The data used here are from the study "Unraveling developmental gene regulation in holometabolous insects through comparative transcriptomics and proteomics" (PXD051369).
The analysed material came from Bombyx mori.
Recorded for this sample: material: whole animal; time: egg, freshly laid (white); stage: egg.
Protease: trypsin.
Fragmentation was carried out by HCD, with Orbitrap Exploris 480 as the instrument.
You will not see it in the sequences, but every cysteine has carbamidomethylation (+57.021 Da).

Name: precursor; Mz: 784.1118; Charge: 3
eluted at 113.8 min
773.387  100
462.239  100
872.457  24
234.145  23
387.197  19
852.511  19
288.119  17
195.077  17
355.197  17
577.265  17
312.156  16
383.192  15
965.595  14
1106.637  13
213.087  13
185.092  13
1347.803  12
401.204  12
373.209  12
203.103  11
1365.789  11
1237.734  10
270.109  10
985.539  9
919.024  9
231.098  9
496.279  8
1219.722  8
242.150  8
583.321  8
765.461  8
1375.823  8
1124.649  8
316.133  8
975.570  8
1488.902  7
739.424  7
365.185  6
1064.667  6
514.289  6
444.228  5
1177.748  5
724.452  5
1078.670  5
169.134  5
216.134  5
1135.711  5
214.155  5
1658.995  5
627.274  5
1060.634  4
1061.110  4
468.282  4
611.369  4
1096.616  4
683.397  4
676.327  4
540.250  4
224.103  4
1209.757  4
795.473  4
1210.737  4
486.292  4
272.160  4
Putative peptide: ETGLIIRPPFIQIVPVDPMSK
ID confidence: very strong, 99%
Alternative assignments: none in contention
Modified residues: none
Theoretical neutral mass: 2349.3130 Da
Matched intensity: 74%
Observed mass: 2349.314 Da
Residues whose order the peaks leave open: E1-T2, I6-F10, P15-V16, S20-K21
Fragment annotation: [(203.103, "a2"), (213.087, "b2-H2O"), (214.155, "internal IQ-CO"), (216.134, "y2-H2O"), (231.098, "b2"), (234.145, "y2"), (242.150, "internal IQ"), (270.109, "b3-H2O"), (272.160, "internal TGL"), (288.119, "b3"), (312.156, "internal PVD"), (316.133, "internal PMS"), (365.185, "y3"), (373.209, "a4"), (383.192, "b4-H2O"), (387.197, "y7++"), (401.204, "b4"), (444.228, "y4-H2O"), (462.239, "y4"), (486.292, "a5"), (496.279, "b5-H2O"), (514.289, "b5"), (540.250, "internal PVDPM"), (577.265, "y5"), (583.321, "internal PPFIQ"), (683.397, "b12++"), (765.461, "b7-H2O"), (773.387, "y7"), (872.457, "y8"), (919.024, "y16++"), (975.570, "y17++"), (985.539, "y9"), (1106.637, "b10-H2O"), (1124.649, "b10"), (1219.722, "b11-H2O"), (1237.734, "b11"), (1365.789, "b12")]